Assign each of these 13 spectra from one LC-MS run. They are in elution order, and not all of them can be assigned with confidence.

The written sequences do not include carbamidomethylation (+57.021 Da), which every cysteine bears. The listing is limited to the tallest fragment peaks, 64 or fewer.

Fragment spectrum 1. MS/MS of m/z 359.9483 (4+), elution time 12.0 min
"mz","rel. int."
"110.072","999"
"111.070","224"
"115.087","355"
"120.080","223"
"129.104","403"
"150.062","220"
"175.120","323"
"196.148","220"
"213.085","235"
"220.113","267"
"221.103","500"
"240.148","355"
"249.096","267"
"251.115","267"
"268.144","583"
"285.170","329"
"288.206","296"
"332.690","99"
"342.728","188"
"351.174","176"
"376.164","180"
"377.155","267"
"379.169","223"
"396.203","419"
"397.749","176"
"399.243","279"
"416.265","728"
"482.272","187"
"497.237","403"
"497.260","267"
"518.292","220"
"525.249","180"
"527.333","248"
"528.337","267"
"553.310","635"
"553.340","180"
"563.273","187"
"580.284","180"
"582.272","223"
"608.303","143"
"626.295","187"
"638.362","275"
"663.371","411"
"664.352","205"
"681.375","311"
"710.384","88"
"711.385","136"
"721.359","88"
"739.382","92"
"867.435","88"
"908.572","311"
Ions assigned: y1 = 175.120, y2 = 288.206, y3 = 416.265, y4 = 553.310, y5 = 681.375, b2 = 285.170, y3-NH3 = 399.243, y5-NH3 = 664.352, b2-NH3 = 268.144, b3-NH3 = 396.203, b4-NH3 = 525.249, b5-NH3 = 626.295, b6-NH3 = 739.382, b7-NH3 = 867.435, imm(H) = 110.072
Top hit: QRQETIQHQLR
Confidence in the match: very strong
Alternatives: none close
Modifications: none
Error: -0.2 ppm
Explained intensity: 40%
Bond coverage: 6 of 10
Source protein: Intraflagellar transport protein 81 homolog (Ift81, O35594)

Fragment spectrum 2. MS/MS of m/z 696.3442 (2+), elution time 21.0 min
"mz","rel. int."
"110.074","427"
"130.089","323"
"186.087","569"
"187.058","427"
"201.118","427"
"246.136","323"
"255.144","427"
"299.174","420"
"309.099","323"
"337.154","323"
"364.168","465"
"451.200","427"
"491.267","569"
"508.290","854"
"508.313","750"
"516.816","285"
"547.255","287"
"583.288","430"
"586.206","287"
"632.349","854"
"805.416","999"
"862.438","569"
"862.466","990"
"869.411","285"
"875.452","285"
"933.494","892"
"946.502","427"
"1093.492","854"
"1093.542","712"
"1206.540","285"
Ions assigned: y4 = 508.290, y7 = 805.416, y8 = 862.466, y9 = 933.494, y10 = 1093.542, y10++ = 547.255, b2 = 186.087, b3 = 299.174, y4-NH3 = 491.267, imm(H) = 110.074
Top hit: NAICAGPAEPHVR
Confidence in the match: very strong
Alternatives: none close
Modifications: only the fixed ones
Error: -2.7 ppm
Explained intensity: 43%
Bond coverage: 6 of 12
Source protein: Microtubule cross-linking factor 1 (Mtcl1, Q3UHU5)

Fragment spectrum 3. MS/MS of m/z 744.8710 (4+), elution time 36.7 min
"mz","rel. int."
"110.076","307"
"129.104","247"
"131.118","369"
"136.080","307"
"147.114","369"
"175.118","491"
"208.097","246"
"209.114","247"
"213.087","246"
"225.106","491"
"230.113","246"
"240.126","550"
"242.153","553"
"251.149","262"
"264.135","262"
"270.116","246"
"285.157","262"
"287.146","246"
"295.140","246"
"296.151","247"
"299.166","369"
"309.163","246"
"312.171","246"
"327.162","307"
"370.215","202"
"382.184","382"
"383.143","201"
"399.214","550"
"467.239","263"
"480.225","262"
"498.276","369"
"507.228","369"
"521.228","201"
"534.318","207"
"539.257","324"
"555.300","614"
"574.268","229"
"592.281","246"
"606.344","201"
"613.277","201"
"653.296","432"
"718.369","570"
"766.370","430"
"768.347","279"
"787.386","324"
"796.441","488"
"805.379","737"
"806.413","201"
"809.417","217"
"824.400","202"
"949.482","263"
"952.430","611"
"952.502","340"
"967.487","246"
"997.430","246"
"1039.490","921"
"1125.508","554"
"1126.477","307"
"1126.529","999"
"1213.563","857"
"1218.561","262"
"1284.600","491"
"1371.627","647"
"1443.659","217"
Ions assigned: y1 = 175.118, y3 = 399.214, y4 = 498.276, y5 = 555.300, y6 = 718.369, y6+++ = 240.126, y9 = 1039.490, y10 = 1126.529, y11 = 1213.563, y12 = 1284.600, y13 = 1371.627, b2 = 242.153, y3-NH3 = 382.184, y7-H2O = 787.386, internal-SAA = 230.113
Top hit: LQSAAQSAHLGSGSAPAASASSSFSYGVSHR
Confidence in the match: strong
Alternatives: none close
Modifications: none
Error: +14.3 ppm
Explained intensity: 37%
Bond coverage: 11 of 30
Source protein: Thyroid hormone receptor interactor 11 (Trip11, E9Q512)

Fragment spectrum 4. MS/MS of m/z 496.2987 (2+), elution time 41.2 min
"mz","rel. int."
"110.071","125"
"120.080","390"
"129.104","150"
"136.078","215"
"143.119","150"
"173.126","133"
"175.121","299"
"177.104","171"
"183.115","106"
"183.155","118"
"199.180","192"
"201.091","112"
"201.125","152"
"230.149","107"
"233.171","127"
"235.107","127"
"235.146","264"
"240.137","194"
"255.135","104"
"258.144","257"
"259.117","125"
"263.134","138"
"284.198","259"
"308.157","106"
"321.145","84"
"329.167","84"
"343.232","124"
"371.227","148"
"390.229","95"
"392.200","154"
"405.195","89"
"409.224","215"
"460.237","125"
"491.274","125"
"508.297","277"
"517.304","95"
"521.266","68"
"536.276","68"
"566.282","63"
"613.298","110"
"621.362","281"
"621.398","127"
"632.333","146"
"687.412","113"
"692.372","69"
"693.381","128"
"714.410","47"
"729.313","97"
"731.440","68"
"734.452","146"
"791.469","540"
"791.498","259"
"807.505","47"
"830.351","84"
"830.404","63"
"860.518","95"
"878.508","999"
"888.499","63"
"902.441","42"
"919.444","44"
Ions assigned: y1 = 175.121, y3 = 409.224, y4 = 508.297, y5 = 621.362, y6 = 734.452, y7 = 791.469, y8 = 878.508, b2 = 201.125, b3 = 258.144, b4 = 371.227, y3-NH3 = 392.200, b2-H2O = 183.115, b3-H2O = 240.137, a2 = 173.126, a3 = 230.149, a4 = 343.232, internal-YA = 235.107, internal-GLI = 284.198, imm(Y) = 136.078
Top hit: ISGLIVYAR
Confidence in the match: very strong
Alternatives: none close
Modifications: none
Error: -3.4 ppm
Explained intensity: 50%
Bond coverage: 7 of 8
Source protein: A disintegrin and metallopeptidase domain 4 (Adam4, Q8CGQ2)

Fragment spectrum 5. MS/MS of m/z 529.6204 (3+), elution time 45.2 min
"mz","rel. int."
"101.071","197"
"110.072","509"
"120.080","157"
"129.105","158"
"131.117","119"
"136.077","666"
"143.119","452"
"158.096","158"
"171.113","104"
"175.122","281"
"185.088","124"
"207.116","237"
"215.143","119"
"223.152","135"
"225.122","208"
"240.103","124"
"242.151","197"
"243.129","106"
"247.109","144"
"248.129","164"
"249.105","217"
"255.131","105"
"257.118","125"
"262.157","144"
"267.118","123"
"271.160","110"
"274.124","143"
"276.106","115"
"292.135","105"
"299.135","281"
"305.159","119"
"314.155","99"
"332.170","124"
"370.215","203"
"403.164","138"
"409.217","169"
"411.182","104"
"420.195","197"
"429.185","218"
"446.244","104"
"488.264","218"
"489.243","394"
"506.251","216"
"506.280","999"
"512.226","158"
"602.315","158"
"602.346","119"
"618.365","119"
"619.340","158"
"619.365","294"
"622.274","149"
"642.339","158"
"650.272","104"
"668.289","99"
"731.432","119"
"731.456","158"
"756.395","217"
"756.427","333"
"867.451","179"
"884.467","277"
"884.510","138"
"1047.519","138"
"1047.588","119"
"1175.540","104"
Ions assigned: y1 = 175.122, y3 = 409.217, y4 = 506.280, y5 = 619.365, y6 = 756.427, y7 = 884.467, y8 = 1047.519, b2 = 171.113, y1-NH3 = 158.096, y2-NH3 = 305.159, y4-H2O = 488.264, y4-NH3 = 489.243, y5-NH3 = 602.346, y7-NH3 = 867.451, a2 = 143.119, internal-LQ = 242.151, imm(Q) = 101.071, imm(H) = 110.072, imm(F) = 120.080, imm(Y) = 136.077
Top hit: AVLQQYQHLPSFR
Confidence in the match: very strong
Alternatives: none close
Modifications: none
Error: +1.8 ppm
Explained intensity: 48%
Bond coverage: 8 of 12
Source protein: Vacuolar protein sorting-associated protein 51 homolog (Vps51, Q3UVL4)

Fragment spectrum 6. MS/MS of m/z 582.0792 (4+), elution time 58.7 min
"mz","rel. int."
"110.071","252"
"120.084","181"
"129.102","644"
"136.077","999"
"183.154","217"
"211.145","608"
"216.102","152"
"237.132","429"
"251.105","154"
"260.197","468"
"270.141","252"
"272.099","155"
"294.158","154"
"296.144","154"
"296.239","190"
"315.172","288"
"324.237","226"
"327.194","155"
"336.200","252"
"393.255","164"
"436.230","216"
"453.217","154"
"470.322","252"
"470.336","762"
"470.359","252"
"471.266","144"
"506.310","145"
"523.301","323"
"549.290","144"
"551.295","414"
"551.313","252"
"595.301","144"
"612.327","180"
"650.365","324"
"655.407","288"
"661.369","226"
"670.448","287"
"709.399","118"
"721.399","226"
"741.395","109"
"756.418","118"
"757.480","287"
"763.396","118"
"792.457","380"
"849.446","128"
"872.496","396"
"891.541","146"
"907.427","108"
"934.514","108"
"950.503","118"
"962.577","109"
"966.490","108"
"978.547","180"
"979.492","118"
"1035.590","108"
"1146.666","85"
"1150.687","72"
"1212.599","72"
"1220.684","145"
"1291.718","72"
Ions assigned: y2 = 260.197, y4 = 470.336, y6 = 670.448, y7 = 757.480, y8 = 872.496, b6 = 655.407, b8 = 891.541, b9 = 962.577, y1-H2O = 129.102, internal-VVH = 336.200, internal-HVAQ = 436.230, imm(H) = 110.071, imm(Y) = 136.077
Top hit: LKSQVVHVAQEAYDSSLPLIK
Confidence in the match: strong
Alternatives: none close
Modifications: none
Error: +5.9 ppm
Explained intensity: 36%
Bond coverage: 8 of 20
Source protein: Serine/threonine-protein kinase MRCK beta (Cdc42bpb, Q7TT50)

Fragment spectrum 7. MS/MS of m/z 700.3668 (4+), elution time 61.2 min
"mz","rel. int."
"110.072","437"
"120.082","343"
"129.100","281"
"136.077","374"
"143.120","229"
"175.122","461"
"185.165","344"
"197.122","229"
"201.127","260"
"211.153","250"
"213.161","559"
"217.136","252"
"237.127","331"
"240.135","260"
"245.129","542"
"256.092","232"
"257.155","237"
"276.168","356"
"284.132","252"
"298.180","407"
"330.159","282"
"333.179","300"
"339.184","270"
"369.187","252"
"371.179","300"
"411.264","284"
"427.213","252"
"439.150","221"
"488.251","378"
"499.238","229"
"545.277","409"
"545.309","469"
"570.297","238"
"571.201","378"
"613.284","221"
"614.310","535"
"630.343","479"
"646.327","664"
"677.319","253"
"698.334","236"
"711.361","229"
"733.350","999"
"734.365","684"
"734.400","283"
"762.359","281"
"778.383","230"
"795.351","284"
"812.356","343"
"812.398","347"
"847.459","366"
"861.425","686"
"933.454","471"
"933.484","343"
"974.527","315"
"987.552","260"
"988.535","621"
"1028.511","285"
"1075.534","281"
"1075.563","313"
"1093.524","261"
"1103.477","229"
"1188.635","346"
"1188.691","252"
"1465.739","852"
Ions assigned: y1 = 175.122, y4 = 488.251, y5 = 545.277, y6 = 646.327, y7 = 733.350, y9 = 933.484, b5 = 571.201, b7 = 812.356, b7-NH3 = 795.351, imm(H) = 110.072, imm(F) = 120.082
Top hit: CDASHKIPFISPLLSAQSISTGNQAR
Confidence in the match: strong
Alternatives: none close
Modifications: only the fixed ones
Error: +7.1 ppm
Explained intensity: 22%
Bond coverage: 8 of 25
Source protein: Acrosin-binding protein (Acrbp, Q3V140)

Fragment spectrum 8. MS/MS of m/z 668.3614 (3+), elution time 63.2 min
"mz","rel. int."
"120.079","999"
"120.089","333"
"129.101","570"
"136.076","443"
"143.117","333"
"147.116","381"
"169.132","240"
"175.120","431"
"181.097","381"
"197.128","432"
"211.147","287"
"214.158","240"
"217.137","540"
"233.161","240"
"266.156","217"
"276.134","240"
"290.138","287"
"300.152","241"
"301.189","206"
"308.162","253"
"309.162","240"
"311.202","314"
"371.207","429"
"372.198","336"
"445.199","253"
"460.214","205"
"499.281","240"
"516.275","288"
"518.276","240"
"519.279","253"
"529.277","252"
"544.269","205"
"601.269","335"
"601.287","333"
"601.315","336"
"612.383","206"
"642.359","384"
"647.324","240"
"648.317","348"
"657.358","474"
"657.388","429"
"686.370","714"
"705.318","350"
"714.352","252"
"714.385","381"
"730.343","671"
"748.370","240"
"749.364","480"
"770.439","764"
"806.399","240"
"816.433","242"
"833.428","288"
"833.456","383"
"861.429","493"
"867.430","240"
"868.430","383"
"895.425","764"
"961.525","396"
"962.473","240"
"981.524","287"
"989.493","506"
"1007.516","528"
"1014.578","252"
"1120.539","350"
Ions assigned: y6 = 657.358, y7 = 770.439, y9 = 1014.578, b4 = 445.199, b5 = 544.269, b6 = 601.287, b7 = 714.385, b8 = 861.429, b9 = 989.493, b10 = 1120.539, y1-H2O = 129.101, y9-NH3++ = 499.281, a5 = 516.275, imm(F) = 120.079
Top hit: RGACVGIFQMILAGREPK
Confidence in the match: very strong
Alternatives: none close
Modifications: only the fixed ones
Error: +1.0 ppm
Explained intensity: 26%
Bond coverage: 9 of 17
Source protein: Intraflagellar transport protein 56 (Ift56, Q8BS45)

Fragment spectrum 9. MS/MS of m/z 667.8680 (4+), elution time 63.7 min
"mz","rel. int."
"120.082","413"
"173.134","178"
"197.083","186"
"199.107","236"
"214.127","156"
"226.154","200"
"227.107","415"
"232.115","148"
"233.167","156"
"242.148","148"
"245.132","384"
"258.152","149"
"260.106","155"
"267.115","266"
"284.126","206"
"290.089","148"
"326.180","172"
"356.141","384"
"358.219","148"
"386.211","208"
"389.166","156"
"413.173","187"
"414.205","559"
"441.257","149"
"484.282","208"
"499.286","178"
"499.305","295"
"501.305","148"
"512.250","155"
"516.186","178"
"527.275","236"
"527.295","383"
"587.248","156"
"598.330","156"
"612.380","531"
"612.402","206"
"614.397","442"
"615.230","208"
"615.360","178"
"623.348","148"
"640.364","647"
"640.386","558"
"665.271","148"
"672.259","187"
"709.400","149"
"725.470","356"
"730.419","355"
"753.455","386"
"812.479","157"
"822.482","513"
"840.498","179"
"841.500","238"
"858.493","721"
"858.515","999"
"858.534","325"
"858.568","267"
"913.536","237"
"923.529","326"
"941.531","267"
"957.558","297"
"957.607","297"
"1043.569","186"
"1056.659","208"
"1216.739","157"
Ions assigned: y4 = 501.305, y5 = 614.397, y7 = 858.515, y8 = 957.607, y9 = 1056.659, b2 = 214.127, b4 = 414.205, b5 = 527.295, b6 = 640.386, b7 = 753.455, b8 = 840.498, b9 = 941.531, y2-H2O = 226.154, y4-NH3 = 484.282, y7-NH3 = 841.500, b6-NH3 = 623.348, b8-H2O = 822.482, b9-H2O = 923.529, a4 = 386.211, a6 = 612.380, internal-PEE = 356.141, internal-PFLTR = 615.360, imm(F) = 120.082
Top hit: GRAELLISTVGPEECVVPFLTRPK
Confidence in the match: very strong
Alternatives: none close
Modifications: only the fixed ones
Error: +0.4 ppm
Explained intensity: 45%
Bond coverage: 12 of 23
Source protein: Methionine--tRNA ligase, cytoplasmic (Mars1, Q68FL6)

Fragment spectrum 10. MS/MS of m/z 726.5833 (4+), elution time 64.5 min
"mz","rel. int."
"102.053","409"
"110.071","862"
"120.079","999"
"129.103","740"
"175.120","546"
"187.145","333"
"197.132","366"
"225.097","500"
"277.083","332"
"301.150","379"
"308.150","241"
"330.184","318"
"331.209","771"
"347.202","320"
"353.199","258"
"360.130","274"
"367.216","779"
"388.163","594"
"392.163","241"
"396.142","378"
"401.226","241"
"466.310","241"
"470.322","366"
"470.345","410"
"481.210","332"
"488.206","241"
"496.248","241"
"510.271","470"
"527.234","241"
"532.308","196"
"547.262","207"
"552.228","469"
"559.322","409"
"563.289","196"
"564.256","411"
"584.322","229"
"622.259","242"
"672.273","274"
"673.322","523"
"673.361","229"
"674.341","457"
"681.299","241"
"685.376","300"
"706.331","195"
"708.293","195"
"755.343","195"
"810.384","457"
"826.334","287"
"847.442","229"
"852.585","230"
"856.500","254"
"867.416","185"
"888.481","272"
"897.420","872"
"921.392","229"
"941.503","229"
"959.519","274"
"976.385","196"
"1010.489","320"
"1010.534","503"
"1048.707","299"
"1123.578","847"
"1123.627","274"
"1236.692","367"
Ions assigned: y1 = 175.120, y3 = 347.202, y4 = 510.271, y5 = 673.322, y6 = 810.384, y7 = 897.420, y8 = 1010.489, y9 = 1123.578, y10 = 1236.692, y22+++ = 867.416, b12-NH3++ = 622.259, internal-SHY = 388.163, internal-M[+15.9949]ML = 392.163, imm(H) = 110.071, imm(F) = 120.079
Top hit: SSEANSAAHEEFEM[+15.9949]MLLISHYYATR
Confidence in the match: weak
Alternatives: SSEANSAAHEEFEMM[+15.9949]LLISHYYATR (weak)
Source protein: Intraflagellar transport protein 172 homolog (Ift172, Q6VH22)

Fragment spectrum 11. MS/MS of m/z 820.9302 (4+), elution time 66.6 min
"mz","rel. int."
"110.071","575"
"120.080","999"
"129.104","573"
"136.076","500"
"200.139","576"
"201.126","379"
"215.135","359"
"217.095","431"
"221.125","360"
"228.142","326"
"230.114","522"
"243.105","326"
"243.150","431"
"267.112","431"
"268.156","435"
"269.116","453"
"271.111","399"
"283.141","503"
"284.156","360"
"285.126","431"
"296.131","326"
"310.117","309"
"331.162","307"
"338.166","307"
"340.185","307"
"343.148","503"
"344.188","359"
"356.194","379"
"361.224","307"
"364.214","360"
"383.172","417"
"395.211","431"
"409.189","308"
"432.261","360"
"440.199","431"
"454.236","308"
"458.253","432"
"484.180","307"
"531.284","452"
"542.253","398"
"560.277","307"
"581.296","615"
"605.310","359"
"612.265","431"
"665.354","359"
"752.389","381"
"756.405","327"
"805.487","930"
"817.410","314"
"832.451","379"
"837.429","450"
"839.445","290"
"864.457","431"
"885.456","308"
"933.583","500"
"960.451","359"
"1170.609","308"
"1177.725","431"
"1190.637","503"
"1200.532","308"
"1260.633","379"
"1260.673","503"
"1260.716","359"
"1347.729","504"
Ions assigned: y3 = 361.224, y4 = 432.261, y7 = 805.487, y8 = 933.583, y11 = 1260.673, y12 = 1347.729, y23+++ = 885.456, b3 = 356.194, y3-NH3 = 344.188, y12-H2O++ = 665.354, b7-H2O = 756.405, b11-NH3++ = 605.310, a2 = 200.139, imm(H) = 110.071, imm(F) = 120.080
Top hit: QVQSLAFHTLTVTQMTFSPDDKFLLAVSR
Confidence in the match: strong
Alternatives: none close
Modifications: none
Error: -1.4 ppm
Explained intensity: 27%
Bond coverage: 8 of 28
Source protein: Elongator complex protein 2 (Elp2, Q91WG4)

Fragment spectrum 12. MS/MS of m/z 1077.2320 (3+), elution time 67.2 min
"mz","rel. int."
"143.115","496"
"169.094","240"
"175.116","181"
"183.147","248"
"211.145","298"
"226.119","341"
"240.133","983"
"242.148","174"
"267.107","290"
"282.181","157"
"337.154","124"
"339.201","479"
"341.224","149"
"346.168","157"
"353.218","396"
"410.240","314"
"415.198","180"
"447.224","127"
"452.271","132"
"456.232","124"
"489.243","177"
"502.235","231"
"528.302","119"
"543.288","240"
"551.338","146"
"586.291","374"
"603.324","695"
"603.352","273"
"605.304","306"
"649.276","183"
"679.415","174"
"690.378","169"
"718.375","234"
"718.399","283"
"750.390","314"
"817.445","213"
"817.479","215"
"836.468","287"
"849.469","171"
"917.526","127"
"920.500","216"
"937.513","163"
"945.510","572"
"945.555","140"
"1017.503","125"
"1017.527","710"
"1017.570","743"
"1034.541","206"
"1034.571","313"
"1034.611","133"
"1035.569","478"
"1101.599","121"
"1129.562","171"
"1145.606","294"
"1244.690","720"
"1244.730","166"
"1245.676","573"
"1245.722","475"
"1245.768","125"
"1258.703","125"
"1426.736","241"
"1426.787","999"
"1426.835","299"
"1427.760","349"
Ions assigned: y1 = 175.116, y5 = 603.324, y6 = 750.390, y7 = 849.469, y8 = 920.500, y9 = 1017.570, y10 = 1145.606, y11 = 1258.703, y13 = 1426.787, b2 = 267.107, b5 = 605.304, b6 = 718.399, b7 = 817.445, b8 = 945.510, y4-NH3 = 489.243, y5-NH3 = 586.291, b18-NH3++ = 1034.541, a8 = 917.526, internal-LPA = 282.181, internal-PLQ = 339.201, internal-PALQ = 410.240, internal-PLQLVQ = 679.415
Top hit: HEPLQLVQPQFEM[+15.9949]PLPALQPAVFPPSFR
Confidence in the match: very strong
Alternatives: none close
Modifications: oxidation on M13
Error: -1.6 ppm
Explained intensity: 39%
Bond coverage: 14 of 27
Source protein: Intraflagellar transport protein 52 homolog (Ift52, Q62559)

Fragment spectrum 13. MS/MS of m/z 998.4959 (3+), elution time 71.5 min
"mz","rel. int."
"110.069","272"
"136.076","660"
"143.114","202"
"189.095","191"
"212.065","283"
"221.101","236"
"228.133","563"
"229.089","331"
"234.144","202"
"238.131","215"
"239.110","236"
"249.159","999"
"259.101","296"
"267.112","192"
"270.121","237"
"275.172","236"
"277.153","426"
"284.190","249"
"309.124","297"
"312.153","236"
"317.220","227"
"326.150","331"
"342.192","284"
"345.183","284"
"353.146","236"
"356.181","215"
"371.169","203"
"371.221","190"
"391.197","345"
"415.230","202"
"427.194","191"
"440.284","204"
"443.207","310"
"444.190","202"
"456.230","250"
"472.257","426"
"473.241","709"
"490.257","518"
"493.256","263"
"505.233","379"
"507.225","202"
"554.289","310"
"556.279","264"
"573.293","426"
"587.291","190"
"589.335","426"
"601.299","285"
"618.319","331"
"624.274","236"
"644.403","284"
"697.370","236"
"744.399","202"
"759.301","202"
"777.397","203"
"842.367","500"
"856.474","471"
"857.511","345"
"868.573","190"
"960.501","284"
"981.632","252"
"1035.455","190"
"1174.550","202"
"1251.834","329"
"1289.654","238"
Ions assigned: y2 = 234.144, y4 = 490.257, y5 = 589.335, y8 = 960.501, y11 = 1289.654, b2 = 277.153, b3 = 391.197, b4 = 505.233, b5 = 618.319, y3-NH3 = 345.183, y4-H2O = 472.257, y4-NH3 = 473.241, b5-NH3 = 601.299, a2 = 249.159, imm(H) = 110.069, imm(Y) = 136.076
Top hit: YLNNIISEYEHTINSLEEEIVQQSK
Confidence in the match: strong
Alternatives: none close
Modifications: none
Error: -0.2 ppm
Explained intensity: 35%
Bond coverage: 9 of 24
Source protein: Centrosomal protein of 290 kDa (Cep290, Q6A078)

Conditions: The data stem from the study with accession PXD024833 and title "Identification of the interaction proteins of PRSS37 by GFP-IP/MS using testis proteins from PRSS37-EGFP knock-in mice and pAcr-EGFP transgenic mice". The sample originates from Mus musculus. The study seeks interaction partners of the testis serine protease PRSS37. GFP immunoprecipitations from testis lysates of PRSS37-EGFP knock-in heterozygous mice (three) were compared with those from pAcr-EGFP transgenic mice (three), which served as negative controls for nonspecific binding to anti-GFP beads. Conditions of this sample: material: testis; genotype: PRSS37-EGFP knock-in heterozygous; extract: anti-GFP immunoprecipitation. The proteins were cleaved with trypsin. These spectra were measured on TripleTOF 5600.